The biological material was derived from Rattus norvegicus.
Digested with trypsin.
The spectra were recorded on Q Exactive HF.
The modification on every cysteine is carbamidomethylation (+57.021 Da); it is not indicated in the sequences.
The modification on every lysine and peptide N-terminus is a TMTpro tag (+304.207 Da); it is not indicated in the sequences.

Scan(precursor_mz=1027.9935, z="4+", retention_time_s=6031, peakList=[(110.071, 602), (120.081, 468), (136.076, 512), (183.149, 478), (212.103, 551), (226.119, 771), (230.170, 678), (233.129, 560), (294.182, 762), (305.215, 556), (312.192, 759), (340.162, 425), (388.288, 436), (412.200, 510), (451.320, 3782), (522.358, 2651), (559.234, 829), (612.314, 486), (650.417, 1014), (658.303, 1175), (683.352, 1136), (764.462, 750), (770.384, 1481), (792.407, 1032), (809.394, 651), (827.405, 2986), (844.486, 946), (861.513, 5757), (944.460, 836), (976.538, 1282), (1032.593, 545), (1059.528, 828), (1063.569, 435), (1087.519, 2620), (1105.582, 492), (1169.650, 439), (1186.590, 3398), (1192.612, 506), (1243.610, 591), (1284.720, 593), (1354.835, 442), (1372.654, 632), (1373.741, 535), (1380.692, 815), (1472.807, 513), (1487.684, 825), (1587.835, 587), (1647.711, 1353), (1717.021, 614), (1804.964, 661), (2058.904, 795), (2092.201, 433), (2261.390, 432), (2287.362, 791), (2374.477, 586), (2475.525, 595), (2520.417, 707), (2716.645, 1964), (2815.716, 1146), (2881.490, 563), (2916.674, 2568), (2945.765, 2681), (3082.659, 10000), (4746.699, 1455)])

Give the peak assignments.
451.320 (y1+), 522.358 (y2+), 650.417 (y3+), 764.462 (y4+), 861.513 (y5+), 976.538 (y6+), 1105.582 (y7+), 1192.612 (y8+), 1380.692 (y10+), 1804.964 (y14+), 612.314 (b2+), 683.352 (b3+), 770.384 (b4+), 827.405 (b5+), 1087.519 (b7+), 1186.590 (b8+), 1243.610 (b9+), 1372.654 (b10+), 1487.684 (b11+), 1647.711 (b12+), 2058.904 (b15+), 844.486 (y5-NH3+), 809.394 (b5-H2O+), 1059.528 (a7+), 212.103 (internal-PN), 226.119 (internal-PQ), 294.182 (internal-PIT-H2O), 312.192 (internal-PIT), 340.162 (internal-PNQ), 412.200 (internal-PQW), 559.234 (internal-PQWM(ox)), 658.303 (internal-PQWM(ox)V), 120.081 (immonium F), 136.076 (immonium Y), 305.215 (cleaved tag)

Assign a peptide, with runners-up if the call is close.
{"FCASGPYVGEDCPQWM(ox)VPITISTSEDPNQAK": "near certain, 99%"}